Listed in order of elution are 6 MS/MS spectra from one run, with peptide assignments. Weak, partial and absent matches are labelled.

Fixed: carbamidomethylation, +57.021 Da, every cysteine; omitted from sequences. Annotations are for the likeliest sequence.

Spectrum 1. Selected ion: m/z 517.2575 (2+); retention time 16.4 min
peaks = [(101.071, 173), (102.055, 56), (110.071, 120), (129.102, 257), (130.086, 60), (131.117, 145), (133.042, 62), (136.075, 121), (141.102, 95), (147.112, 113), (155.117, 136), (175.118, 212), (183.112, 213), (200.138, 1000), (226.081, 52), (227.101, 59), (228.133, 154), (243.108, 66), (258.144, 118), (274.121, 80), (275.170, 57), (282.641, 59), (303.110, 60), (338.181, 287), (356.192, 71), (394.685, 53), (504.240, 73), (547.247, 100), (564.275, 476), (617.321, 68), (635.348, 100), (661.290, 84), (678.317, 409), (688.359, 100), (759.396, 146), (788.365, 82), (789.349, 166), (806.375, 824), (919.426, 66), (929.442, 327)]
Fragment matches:
y(1) +R: 175.118
y(2) +Y: 338.181
y(4) +PE: 564.275
y(4)^2+: 282.641
y(5) +N: 678.317
y(6) +Q: 806.375
b(2) +NI: 228.133
b(3) +Q: 356.192
y(4)-NH3: 547.247
y(5)-NH3: 661.290
y(6)-H2O: 788.365
y(6)-NH3: 789.349
y(6)-H2O^2+: 394.685
a(2): 200.138
int. PE: 227.101
int. QN: 243.108
Imm-Q: 101.071
Imm-E: 102.055
Imm-Y: 136.075
ID: NIQNPEYR
Confidence: 99%

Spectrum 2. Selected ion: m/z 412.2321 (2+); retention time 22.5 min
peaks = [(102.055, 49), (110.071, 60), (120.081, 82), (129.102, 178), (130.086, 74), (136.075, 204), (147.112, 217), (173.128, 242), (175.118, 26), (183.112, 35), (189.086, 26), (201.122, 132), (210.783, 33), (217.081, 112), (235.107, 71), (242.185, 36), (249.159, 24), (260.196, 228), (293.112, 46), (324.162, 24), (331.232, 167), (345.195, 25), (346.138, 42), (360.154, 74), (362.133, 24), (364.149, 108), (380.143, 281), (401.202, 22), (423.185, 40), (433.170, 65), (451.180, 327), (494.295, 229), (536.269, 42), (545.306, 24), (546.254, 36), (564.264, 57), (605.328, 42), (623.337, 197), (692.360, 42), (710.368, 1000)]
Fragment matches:
y(1) +K: 147.112
y(2) +L: 260.196
y(3) +A: 331.232
y(4) +Y: 494.295
y(5) +E: 623.337
y(6) +S: 710.368
b(2) +IS: 201.122
b(5) +EYA: 564.264
y(1)-H2O: 129.102
y(1)-NH3: 130.086
y(2)-H2O: 242.185
y(5)-H2O: 605.328
y(6)-H2O: 692.360
b(2)-H2O: 183.112
b(5)-H2O: 546.254
a(2): 173.128
a(5): 536.269
int. SE-CO: 189.086
int. SE: 217.081
int. YA: 235.107
int. EY: 293.112
int. EYA-H2O: 346.138
int. SEY-H2O: 362.133
int. EYA: 364.149
int. SEY: 380.143
int. SEYA: 451.180
Imm-E: 102.055
Imm-Y: 136.075
ID: ISEYALK
Confidence: 99%

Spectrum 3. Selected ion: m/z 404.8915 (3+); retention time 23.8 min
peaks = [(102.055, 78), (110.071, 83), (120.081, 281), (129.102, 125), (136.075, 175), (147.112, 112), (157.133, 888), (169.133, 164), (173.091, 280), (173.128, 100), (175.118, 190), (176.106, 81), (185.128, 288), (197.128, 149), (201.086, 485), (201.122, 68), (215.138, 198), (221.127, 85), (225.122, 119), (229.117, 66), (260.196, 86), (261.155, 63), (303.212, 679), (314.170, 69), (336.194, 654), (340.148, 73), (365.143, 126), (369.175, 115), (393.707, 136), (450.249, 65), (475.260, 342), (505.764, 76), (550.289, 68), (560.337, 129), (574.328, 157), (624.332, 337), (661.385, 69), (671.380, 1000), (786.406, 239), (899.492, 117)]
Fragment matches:
y(1) +K: 147.112
y(11)^2+: 550.289
b(2) +IA: 185.128
y(1)-H2O: 129.102
y(10)-H2O^2+: 505.764
a(2): 157.133
int. ALE: 314.170
Imm-E: 102.055
ID: IATQGALEQPGK
Confidence: 75%

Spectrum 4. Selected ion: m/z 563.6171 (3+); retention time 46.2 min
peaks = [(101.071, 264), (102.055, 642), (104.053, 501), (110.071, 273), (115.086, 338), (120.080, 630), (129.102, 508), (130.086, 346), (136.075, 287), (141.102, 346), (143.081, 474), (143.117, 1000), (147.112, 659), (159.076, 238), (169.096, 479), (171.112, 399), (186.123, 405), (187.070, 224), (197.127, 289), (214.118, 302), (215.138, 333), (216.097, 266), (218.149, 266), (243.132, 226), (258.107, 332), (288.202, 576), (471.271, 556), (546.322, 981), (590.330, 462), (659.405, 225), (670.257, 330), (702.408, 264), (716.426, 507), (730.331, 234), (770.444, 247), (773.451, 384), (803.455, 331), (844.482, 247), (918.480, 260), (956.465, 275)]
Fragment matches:
y(1) +K: 147.112
y(2) +A: 218.149
y(5) +SQL: 546.322
y(6) +L: 659.405
y(7) +G: 716.426
y(8) +S: 803.455
y(9) +D: 918.480
b(2) +AA: 143.081
b(3) +A: 214.118
y(1)-H2O: 129.102
y(1)-NH3: 130.086
a(2): 115.086
a(3): 186.123
int. AGE: 258.107
Imm-Q: 101.071
Imm-E: 102.055
ID: AAAGELEEDSGLSQLAK
Confidence: 99%

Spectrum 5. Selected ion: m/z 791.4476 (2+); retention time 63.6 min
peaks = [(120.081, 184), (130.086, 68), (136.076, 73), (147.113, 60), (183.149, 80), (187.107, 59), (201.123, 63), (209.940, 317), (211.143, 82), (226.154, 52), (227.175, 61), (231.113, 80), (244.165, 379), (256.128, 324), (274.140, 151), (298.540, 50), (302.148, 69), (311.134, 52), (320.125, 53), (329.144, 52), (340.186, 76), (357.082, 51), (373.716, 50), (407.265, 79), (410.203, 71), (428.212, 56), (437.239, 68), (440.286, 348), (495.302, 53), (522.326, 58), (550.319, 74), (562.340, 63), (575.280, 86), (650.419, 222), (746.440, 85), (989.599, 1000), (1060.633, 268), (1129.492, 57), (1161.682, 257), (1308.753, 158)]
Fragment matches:
y(1) +K: 147.113
y(2) +P: 244.165
y(4) +PV: 440.286
y(6) +PI: 650.419
y(9) +PLE: 989.599
y(9)^2+: 495.302
y(10) +A: 1060.633
y(11) +T: 1161.682
y(12) +F: 1308.753
b(3) +SSV: 274.140
y(1)-NH3: 130.086
y(2)-H2O: 226.154
b(3)-H2O: 256.128
b(6)-H2O: 575.280
int. PL-CO: 183.149
int. SV: 187.107
int. PL: 211.143
int. PLE: 340.186
int. PIPV: 407.265
int. PLEP: 437.239
int. PLEPI: 550.319
Imm-F: 120.081
ID: SSVFTAPLEPIPVPK
Confidence: 99%

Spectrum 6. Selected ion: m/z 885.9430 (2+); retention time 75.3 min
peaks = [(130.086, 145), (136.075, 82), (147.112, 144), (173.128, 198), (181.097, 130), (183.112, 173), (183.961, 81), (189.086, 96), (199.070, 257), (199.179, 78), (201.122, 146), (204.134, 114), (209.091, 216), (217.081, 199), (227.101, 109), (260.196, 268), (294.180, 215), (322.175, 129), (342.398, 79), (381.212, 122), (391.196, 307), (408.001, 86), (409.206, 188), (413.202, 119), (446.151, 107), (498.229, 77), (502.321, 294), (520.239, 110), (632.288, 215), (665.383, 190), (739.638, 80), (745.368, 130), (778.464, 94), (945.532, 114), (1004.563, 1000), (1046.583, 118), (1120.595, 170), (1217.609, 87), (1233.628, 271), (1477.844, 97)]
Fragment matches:
y(1) +K: 147.112
y(2) +L: 260.196
y(4) +EI: 502.321
y(5) +Y: 665.383
y(6) +L: 778.464
y(8) +PE: 1004.563
y(10) +ND: 1233.628
b(2) +[-17.0265]-QP: 209.091
b(3) +L: 322.175
b(4) +S: 409.206
y(1)-NH3: 130.086
b(4)-H2O: 391.196
b(5)-H2O: 520.239
a(2): 181.097
a(3): 294.180
a(4): 381.212
int. LS-CO: 173.128
int. LS-H2O: 183.112
int. SE-CO: 189.086
int. SE-H2O: 199.070
int. LS: 201.122
int. SE: 217.081
int. PE: 227.101
int. SEND: 446.151
int. PELYE: 632.288
int. PELYEI: 745.368
Imm-Y: 136.075
ID: [-17.0265]-QPLSENDPELYEILK
Confidence: 99%

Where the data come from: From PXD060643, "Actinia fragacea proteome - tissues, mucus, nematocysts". Sample source (organism): Actinia fragacea. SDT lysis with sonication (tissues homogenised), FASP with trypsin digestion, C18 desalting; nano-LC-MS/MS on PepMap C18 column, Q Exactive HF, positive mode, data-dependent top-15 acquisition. Sample details: extract: SDT buffer protein extract, trypsin digest. For digestion, trypsin was used. Acquisition was done on Q Exactive HF.